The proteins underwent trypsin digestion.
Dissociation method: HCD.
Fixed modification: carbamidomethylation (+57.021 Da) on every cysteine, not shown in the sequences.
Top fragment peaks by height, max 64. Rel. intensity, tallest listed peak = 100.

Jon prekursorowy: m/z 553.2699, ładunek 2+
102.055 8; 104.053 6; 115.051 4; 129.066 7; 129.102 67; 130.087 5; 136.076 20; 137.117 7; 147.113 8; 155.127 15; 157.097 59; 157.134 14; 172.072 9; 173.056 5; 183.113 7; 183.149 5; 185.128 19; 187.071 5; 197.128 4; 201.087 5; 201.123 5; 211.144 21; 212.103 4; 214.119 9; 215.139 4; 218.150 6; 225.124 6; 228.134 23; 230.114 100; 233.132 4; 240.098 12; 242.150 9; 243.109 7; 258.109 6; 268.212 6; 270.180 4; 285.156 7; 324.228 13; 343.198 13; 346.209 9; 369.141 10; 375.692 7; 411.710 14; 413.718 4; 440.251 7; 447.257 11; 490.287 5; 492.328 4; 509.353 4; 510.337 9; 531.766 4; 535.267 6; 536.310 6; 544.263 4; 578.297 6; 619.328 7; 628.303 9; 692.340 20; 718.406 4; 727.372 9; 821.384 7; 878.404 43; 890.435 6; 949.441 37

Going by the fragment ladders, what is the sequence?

Neutral precursor mass: 1104.525 Da, from m/z 553.2699 at charge 2+.

Reading the y ions from the C-terminus, with water plus a proton (19.018) as the start:
y1 147.113: +128.095 = K
y2 218.150: +71.037 = A
y? 346.209: +128.059 = a gap that could be Q, or A + G
y? 447.257: +101.048 = T
y? 578.297: +131.040 = M
y? 692.340: +114.043 = N
y? 821.384: +129.044 = E
y? 878.404: +57.020 = G
y? 949.441: +71.037 = A
MH+ exceeds the last y ion by 156.09, corresponding to a gap that could be R, or G + V

b series, reading in from the N-terminus, initial value a proton (1.007):
b? 157.097: +156.090 = a gap that could be R, or G + V
b? 228.134: +71.037 = A
b? 285.156: +57.022 = G

What the steps support is [156.090 Da]AGENMT[128.059 Da]AK; they leave the rest open.

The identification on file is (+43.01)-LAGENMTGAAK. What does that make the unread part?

156.090: (+43.01)-L, 156.090 by calculation
128.059: GA, 128.059 by calculation
The peptide's calculated mass is 1104.523 Da.

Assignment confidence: 0.99
Identified fragments:
147.113,y1
218.150,y2
346.209,y4
447.257,y5
578.297,y6
692.340,y7
821.384,y8
878.404,y9
949.441,y10
157.097,b1
228.134,b2
285.156,b3
130.087,y1-NH3
201.123,y2-NH3
129.102,a1
544.263,p-H2O 2+
129.066,internal-AG
187.071,internal-GE
212.103,internal-TGA-H2O
230.114,internal-TGA
240.098,internal-AGE-H2O
258.109,internal-AGE
102.055,imm(E)
104.053,imm(M)